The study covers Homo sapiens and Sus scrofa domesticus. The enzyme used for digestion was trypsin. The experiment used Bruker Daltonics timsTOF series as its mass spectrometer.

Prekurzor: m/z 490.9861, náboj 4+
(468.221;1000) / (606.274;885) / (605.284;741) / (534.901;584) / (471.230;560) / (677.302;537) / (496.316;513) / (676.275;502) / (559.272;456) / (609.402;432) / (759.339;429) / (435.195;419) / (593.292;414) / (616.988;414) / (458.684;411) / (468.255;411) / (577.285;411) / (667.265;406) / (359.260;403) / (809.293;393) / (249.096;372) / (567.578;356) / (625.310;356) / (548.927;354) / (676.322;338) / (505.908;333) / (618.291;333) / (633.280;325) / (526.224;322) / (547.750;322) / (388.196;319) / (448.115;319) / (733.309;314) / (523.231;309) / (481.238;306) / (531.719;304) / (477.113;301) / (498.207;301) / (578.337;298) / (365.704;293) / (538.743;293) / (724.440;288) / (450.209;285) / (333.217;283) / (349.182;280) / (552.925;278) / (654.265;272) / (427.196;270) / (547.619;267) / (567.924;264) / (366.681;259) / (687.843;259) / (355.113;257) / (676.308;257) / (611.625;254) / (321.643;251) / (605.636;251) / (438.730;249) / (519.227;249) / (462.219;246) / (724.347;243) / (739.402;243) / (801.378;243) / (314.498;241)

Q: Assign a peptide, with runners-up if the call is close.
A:
1) [Gln->pyro-Glu]-QQTQHAVEGDC[Carbamidomethyl]DIHVLK [0.99]

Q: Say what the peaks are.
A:
b5: 606.274
b14+++: 534.901
b6: 677.302
y4: 496.316
y5: 609.402
b7-NH3: 759.339
y10++: 593.292
y3: 359.260
int(GDC[Carbamidomethyl]D): 448.115
b13++: 733.309
y6: 724.440
b15+++: 567.924

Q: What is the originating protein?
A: Alpha-2-HS-glycoprotein (AHSG, P12763, Bos taurus), residues 104 to 120.

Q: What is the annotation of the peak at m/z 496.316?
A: You are looking at y4 at m/z 496.316, which corresponds to the last 4 residues (HVLK), charge 1+.

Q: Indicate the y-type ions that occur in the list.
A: y3, y4, y5, y6 and y10.

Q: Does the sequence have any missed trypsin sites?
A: The peptide contains none.